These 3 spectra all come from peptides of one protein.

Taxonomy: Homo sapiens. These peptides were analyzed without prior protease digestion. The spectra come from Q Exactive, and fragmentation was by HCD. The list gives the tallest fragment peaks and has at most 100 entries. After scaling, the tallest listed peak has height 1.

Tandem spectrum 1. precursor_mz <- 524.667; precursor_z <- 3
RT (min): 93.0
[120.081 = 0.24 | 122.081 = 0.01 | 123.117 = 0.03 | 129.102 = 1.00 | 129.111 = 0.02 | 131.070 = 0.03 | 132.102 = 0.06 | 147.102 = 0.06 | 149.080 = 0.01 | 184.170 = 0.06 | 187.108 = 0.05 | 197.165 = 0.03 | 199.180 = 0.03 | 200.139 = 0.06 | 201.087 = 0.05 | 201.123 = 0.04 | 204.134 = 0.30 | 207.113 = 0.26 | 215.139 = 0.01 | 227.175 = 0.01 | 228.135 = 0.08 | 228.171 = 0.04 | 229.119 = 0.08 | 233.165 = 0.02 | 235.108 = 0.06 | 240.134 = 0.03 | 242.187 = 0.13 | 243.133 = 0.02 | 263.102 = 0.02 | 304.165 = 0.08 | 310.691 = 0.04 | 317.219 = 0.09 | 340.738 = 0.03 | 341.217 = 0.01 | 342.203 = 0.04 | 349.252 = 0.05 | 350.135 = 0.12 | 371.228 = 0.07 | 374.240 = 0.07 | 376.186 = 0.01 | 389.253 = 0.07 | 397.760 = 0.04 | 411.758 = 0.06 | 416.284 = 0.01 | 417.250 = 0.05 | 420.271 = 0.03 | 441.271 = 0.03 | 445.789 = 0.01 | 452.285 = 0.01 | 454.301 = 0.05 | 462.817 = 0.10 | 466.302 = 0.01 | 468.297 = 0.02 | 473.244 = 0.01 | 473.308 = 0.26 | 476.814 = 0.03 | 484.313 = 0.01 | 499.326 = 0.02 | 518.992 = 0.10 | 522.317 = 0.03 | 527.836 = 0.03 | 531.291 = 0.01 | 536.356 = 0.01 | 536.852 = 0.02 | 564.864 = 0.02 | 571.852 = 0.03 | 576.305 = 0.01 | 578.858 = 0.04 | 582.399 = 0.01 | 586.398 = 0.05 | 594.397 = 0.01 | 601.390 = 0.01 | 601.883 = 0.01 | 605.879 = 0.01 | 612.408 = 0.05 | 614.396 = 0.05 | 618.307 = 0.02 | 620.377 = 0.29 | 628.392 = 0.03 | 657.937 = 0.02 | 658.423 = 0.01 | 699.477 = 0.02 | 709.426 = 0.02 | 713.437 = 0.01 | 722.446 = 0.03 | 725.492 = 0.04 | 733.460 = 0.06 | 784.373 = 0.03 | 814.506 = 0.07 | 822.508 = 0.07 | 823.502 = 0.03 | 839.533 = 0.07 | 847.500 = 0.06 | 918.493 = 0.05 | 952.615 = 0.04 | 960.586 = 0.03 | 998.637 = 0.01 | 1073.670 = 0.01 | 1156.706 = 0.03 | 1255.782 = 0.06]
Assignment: KEIKILNIFGVIKG
Certainty: confident
Assignments: 120.081 is Imm-F, 187.108 is y2-NH3+, 204.134 is y2+, 240.134 is b2-H2O+, 304.165 is internal-FGV, 310.691 is y6++, 317.219 is y3+, 341.217 is internal-ILN, 371.228 is b3+, 411.758 is b7-NH3++, 416.284 is y4+, 417.250 is internal-IFGV, 420.271 is b7++, 454.301 is internal-ILNI, 468.297 is b8-NH3++, 473.308 is y5+, 476.814 is b8++, 484.313 is internal-EIKI, 499.326 is b4+, 518.992 is precursor-NH3+++, 578.858 is b10++, 594.397 is b5-H2O+, 601.390 is y11++, 612.408 is b5+, 620.377 is y6+, 628.392 is b11++, 722.446 is y13++, 725.492 is b6+, 733.460 is y7+, 822.508 is b7-NH3+, 839.533 is b7+, 847.500 is y8+, 952.615 is b8+, 960.586 is y9+, 1073.670 is y10+, 1156.706 is b10+, 1255.782 is b11+

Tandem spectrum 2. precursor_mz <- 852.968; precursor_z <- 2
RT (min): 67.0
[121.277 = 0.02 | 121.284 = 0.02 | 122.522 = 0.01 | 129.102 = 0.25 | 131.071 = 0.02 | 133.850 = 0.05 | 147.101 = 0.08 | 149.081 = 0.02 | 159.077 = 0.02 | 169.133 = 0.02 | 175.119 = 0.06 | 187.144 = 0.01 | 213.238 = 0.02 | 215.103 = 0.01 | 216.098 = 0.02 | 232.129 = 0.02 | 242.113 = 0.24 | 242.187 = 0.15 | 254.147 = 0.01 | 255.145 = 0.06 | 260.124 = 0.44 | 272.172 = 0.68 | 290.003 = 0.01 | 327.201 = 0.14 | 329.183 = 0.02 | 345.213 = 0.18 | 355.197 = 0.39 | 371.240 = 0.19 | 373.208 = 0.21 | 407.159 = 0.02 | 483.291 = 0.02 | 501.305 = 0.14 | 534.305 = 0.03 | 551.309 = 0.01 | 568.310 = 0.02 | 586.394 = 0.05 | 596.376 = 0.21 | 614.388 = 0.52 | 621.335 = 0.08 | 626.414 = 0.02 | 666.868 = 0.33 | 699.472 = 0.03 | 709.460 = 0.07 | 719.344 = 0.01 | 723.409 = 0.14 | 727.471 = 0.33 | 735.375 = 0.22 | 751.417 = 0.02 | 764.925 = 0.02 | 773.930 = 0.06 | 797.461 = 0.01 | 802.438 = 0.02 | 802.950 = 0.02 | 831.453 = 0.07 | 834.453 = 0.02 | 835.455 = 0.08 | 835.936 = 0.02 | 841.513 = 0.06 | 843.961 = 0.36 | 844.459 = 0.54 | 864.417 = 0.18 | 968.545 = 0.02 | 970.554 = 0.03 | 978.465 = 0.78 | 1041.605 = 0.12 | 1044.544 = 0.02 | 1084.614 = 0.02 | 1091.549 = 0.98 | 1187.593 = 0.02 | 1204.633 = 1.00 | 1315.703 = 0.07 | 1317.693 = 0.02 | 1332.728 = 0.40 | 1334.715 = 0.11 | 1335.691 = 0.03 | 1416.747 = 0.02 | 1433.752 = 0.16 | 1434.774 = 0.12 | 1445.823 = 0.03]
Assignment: TGTIKLLNENSYVPR
Certainty: confident
Assignments: 159.077 is b2+, 175.119 is y1+, 232.129 is a3+, 242.113 is b3-H2O+, 242.187 is internal-IK, 255.145 is y2-NH3+, 260.124 is b3+, 272.172 is y2+, 345.213 is a4+, 355.197 is b4-H2O+, 371.240 is y3+, 373.208 is b4+, 483.291 is b5-H2O+, 501.305 is b5+, 534.305 is y4+, 586.394 is a6+, 596.376 is b6-H2O+, 614.388 is b6+, 621.335 is y5+, 666.868 is y11++, 699.472 is a7+, 709.460 is b7-H2O+, 723.409 is y12++, 727.471 is b7+, 735.375 is y6+, 764.925 is y13-H2O++, 773.930 is y13++, 802.438 is y14++, 841.513 is b8+, 843.961 is precursor-H2O++, 844.459 is precursor-NH3++, 864.417 is y7+, 970.554 is b9+, 978.465 is y8+, 1091.549 is y9+, 1204.633 is y10+, 1315.703 is y11-NH3+, 1332.728 is y11+, 1416.747 is b13-NH3+, 1433.752 is b13+, 1445.823 is y12+

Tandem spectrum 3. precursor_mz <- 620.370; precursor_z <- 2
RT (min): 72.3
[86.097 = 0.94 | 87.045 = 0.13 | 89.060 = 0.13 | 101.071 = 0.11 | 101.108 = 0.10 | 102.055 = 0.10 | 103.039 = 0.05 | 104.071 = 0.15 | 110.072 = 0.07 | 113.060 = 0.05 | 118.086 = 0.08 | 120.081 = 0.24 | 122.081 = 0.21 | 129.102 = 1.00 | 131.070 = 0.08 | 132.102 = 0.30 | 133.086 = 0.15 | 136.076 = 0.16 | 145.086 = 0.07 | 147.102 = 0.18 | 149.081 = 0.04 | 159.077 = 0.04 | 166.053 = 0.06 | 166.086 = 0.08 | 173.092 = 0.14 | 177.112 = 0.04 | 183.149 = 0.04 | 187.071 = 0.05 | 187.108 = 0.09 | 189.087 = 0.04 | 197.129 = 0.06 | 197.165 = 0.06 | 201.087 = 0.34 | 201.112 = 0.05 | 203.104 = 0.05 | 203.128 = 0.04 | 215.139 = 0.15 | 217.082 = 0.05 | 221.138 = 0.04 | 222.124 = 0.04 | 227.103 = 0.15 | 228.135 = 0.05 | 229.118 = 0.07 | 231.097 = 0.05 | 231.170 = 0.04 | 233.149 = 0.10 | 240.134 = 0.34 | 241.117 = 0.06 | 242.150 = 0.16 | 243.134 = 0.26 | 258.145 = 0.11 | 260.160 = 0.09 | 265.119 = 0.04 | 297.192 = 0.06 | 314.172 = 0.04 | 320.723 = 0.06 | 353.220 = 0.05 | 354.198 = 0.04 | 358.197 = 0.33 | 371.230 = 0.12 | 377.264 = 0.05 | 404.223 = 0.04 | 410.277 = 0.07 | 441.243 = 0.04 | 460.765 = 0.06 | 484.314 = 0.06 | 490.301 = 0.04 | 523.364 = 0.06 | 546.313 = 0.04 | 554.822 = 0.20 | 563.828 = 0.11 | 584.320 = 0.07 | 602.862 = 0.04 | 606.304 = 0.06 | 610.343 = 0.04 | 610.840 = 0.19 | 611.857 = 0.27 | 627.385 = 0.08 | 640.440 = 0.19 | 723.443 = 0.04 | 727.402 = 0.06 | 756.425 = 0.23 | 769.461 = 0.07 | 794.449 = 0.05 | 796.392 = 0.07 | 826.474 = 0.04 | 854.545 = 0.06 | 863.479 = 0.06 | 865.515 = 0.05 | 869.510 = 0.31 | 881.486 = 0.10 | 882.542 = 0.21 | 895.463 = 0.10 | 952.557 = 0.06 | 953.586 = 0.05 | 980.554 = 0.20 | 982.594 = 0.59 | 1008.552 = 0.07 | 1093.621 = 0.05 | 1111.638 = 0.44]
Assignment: KELIERIPEL
Certainty: confident
Assignments: 86.097 is Imm-L/I, 101.108 is a1+, 102.055 is Imm-E, 132.102 is y1+, 227.103 is internal-PE, 240.134 is b2-H2O+, 241.117 is b2-NH3+, 243.134 is y2-H2O+, 258.145 is b2+, 353.220 is b3-H2O+, 354.198 is b3-NH3+, 358.197 is y3+, 371.230 is b3+, 484.314 is b4+, 490.301 is b8++, 546.313 is b9-NH3++, 554.822 is b9++, 611.857 is precursor-NH3++, 627.385 is y5+, 756.425 is y6+, 769.461 is b6+, 854.545 is a7+, 865.515 is b7-NH3+, 869.510 is y7+, 882.542 is b7+, 982.594 is y8+, 1093.621 is y9-H2O+, 1111.638 is y9+

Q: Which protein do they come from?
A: Transferrin receptor protein 1 (TFRC, P02786).

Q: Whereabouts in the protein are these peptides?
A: TGTIKLLNENSYVPR (141-155), KEIKILNIFGVIKG (382-395), KELIERIPEL (574-583).

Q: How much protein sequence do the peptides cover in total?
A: They cover 5% of the protein, 39 of its 760 residues.